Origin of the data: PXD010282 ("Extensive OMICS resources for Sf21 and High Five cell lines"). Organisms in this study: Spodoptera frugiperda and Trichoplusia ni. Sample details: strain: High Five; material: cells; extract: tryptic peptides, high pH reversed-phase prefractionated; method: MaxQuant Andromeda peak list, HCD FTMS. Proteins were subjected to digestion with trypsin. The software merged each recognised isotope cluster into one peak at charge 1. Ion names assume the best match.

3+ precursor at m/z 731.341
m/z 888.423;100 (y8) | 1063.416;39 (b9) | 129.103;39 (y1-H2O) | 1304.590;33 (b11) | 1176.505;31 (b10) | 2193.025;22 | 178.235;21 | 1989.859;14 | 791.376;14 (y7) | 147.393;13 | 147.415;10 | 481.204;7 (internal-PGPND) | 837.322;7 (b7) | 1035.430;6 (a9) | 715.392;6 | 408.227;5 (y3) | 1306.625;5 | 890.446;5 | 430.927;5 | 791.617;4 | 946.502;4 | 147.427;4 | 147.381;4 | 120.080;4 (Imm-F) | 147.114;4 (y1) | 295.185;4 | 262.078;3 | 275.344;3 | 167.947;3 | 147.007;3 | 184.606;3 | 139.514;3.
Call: C(+39.99)ASDTYRPELKPGPNDNFK (prob. 0.35)